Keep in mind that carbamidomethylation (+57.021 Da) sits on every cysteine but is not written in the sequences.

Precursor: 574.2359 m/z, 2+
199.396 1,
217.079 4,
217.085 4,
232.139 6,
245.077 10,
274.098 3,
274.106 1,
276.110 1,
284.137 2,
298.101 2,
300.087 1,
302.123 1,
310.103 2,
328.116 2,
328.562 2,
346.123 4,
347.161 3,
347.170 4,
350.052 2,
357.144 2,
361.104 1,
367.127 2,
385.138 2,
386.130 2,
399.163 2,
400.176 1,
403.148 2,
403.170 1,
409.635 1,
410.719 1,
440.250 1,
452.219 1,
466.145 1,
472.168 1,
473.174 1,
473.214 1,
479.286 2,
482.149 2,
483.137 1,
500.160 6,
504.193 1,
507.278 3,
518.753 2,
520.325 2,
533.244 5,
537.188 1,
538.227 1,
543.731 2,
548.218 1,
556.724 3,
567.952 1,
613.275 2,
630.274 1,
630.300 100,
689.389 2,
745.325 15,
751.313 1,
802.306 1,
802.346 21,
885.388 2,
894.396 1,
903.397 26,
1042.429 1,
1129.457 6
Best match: DETGDPWDGR - 99%
Modified residues: none; Theoretical neutral mass: 1146.4578 Da; Error: -0.5 ppm; Explained intensity: 73%; Species: Caulobacter vibrioides; Residues whose order the peaks leave open: D1-E2, G9-R10
Peak identities: a2 at 217.079; y2 at 232.139; b2 at 245.077; internal-PW at 284.137; b3-H2O at 328.116; b3 at 346.123; y3 at 347.170; b4-H2O at 385.138; internal-DPW at 399.163; b4 at 403.148; b5-H2O at 500.160; y4 at 533.244; y5-NH3 at 613.275; y5 at 630.300; y6 at 745.325; y7 at 802.346; y8-H2O at 885.388; y8 at 903.397

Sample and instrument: Sample: Caulobacter vibrioides NA1000. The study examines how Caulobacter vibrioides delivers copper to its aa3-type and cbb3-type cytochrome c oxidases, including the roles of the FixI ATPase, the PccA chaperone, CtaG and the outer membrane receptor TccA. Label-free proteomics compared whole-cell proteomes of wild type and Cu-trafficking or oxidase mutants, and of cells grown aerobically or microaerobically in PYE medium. Recorded for this sample: strain: NA1000; material: whole cells. Digestion: trypsin. The measurements were made on timsTOF Pro.